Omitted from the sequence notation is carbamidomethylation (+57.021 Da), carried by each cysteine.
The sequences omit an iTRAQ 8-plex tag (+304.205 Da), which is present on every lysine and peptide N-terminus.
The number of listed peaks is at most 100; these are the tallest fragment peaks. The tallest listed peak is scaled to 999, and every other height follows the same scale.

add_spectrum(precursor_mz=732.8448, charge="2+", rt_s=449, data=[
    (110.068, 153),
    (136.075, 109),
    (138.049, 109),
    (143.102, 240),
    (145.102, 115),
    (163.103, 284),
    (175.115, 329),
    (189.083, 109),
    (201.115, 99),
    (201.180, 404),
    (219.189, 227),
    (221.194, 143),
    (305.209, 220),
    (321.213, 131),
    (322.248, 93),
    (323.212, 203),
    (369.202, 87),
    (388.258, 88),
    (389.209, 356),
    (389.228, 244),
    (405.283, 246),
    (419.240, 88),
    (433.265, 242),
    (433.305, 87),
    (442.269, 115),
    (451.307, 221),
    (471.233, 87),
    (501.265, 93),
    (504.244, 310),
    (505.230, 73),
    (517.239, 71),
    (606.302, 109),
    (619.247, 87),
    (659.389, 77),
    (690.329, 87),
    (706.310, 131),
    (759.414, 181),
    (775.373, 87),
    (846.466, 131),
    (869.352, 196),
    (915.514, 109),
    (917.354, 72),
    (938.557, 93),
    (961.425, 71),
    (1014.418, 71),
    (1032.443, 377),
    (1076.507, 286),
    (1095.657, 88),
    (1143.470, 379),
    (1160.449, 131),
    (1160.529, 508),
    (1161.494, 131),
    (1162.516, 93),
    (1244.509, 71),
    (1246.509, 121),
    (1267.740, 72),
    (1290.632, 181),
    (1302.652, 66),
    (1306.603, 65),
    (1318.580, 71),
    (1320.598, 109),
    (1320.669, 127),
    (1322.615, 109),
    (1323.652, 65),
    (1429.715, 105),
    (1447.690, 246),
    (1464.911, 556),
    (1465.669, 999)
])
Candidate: QYYSN[Deamidated]DVDR
Match confidence: highly likely, 95%
Molecular formula: C56[13C]7H93N16[15N]O23; Monoisotopic mass: 1463.6835 Da; Mass error: -5.8 ppm; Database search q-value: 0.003; From protein: 2-oxoglutarate dehydrogenase, mitochondrial (Ahy_A04g017206, A0A445DAD3); Location: 390-398; Species: Arachis hypogaea; Neutral mass: 1463.675 Da; Stretches of unproven order: S4-N5, V7-R9
Fragment matches: 136.075 -> imm. Y, 305.209 -> cleaved tag, 389.209 -> y(3), 405.283 -> a(1), 433.265 -> b(1), 504.244 -> y(4), 706.310 -> y(6), 869.352 -> y(7), 1014.418 -> y(8)-18, 1032.443 -> y(8)

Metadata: The analysed material came from Arachis hypogaea. The sample: run type: fraction series; material: shell; extract: high-pH reversed-phase peptide fraction; itraq channels: mixed treatment conditions. Cleaved with trypsin. MS/MS acquired on TripleTOF 5600.